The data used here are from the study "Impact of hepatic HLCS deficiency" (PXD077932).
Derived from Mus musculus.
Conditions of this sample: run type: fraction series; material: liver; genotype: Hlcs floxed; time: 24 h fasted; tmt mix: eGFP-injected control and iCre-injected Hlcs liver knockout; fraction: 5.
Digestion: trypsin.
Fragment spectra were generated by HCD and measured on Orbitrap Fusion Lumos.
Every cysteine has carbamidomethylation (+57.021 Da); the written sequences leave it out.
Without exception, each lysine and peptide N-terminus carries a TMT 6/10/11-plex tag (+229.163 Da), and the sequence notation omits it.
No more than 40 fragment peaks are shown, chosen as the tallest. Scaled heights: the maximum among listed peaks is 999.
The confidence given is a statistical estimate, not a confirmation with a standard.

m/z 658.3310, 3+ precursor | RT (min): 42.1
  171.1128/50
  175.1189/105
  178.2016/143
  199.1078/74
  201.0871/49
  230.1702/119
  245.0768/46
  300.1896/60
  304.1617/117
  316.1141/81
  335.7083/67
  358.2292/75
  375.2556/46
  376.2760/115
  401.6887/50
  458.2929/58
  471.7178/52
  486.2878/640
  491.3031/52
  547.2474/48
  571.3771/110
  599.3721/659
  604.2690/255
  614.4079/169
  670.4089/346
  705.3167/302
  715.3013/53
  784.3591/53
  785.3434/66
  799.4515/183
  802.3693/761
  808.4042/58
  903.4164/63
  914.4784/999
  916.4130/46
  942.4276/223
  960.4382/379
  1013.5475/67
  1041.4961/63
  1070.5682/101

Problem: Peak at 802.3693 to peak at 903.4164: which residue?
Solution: Observed difference: 101.0471. Matching residue: threonine (T). Residue mass: 101.0477.

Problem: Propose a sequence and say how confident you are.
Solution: GAQLAEDVGTPTGGGEER - confident

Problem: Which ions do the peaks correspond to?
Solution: 914.4784 = b(7) | 802.3693 = y(8) | 599.3721 = b(4) | 486.2878 = b(3) | 960.4382 = y(10) | 670.4089 = b(5) | 705.3167 = y(7) | 604.2690 = y(6) | 942.4276 = y(10)-H2O | 799.4515 = b(6) | 230.1702 = whole tag | 304.1617 = y(2) | 571.3771 = a(4) | 175.1189 = y(1) | 1070.5682 = b(9) | 316.1141 = AED internal | 358.2292 = b(2) | 199.1078 = TP internal | 1013.5475 = b(8) | 785.3434 = y(8)-NH3 | 1041.4961 = y(11)-H2O | 903.4164 = y(9) | 458.2929 = a(3) | 784.3591 = y(8)-H2O | 471.7178 = y(10)-H2O++ | 401.6887 = y(8)++ | 171.1128 = TP-CO internal | 201.0871 = AE internal | 547.2474 = y(5) | 245.0768 = ED internal

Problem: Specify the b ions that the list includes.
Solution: b2, b3, b4, b5, b6, b7, b8 and b9.

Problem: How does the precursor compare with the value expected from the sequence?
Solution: The m/z should be 658.3306 in theory, so the error is +0.6 ppm.

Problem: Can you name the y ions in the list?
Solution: y1, y2, y5, y6, y7, y8, y9 and y10.